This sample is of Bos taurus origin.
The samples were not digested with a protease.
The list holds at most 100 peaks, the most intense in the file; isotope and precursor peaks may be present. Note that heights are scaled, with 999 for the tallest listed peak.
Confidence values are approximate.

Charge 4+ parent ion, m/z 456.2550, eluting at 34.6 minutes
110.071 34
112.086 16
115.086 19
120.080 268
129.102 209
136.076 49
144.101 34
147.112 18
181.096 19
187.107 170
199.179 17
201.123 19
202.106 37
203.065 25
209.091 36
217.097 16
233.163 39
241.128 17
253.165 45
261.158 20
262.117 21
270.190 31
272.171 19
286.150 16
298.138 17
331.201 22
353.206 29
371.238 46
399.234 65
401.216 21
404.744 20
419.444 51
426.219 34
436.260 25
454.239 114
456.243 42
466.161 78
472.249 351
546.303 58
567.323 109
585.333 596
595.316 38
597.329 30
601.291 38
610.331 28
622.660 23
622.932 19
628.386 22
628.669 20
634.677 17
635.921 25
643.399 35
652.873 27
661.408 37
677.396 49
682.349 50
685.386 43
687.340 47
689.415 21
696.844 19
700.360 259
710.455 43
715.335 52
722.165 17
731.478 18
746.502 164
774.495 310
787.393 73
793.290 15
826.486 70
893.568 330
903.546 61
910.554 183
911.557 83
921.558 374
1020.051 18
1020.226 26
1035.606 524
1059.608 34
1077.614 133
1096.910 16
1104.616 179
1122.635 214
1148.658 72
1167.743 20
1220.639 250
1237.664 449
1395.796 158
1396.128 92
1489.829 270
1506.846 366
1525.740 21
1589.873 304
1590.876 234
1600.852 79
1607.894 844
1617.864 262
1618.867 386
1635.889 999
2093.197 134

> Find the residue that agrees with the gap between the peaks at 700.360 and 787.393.
The separation is 87.033, consistent with serine (S) at residue mass 87.032.

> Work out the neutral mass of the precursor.
Result 1820.991 Da; calc: (m/z − 1.00728) × 4.

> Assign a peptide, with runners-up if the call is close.
TKRKFLFNSDLREPA - confident, 99%

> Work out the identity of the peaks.
187.107 [y2], 472.249 [y4], 585.333 [y5], 700.360 [y6], 787.393 [y7], 661.408 [b5], 774.495 [b6], 921.558 [b7], 1035.606 [b8], 1122.635 [b9], 1237.664 [b10], 1506.846 [b12], 1635.889 [b13], 298.138 [y3-H2O], 454.239 [y4-H2O], 567.323 [y5-H2O], 682.349 [y6-H2O], 643.399 [b5-H2O], 903.546 [b7-H2O], 1220.639 [b10-NH3], 610.331 [b10-H2O²⁺], 1489.829 [b12-NH3], 1618.867 [b13-NH3], 746.502 [a6], 893.568 [a7], 1607.894 [a13], 203.065 [int SD], 233.163 [int FL-CO], 261.158 [int FL], 262.117 [int FN], 270.190 [int LR], 286.150 [int RE], 399.234 [int LRE], 112.086 [immonium R-NH3], 120.080 [immonium F]

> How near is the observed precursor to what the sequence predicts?
The theoretical value, m/z 456.2547, yields a relative error of +0.6 ppm.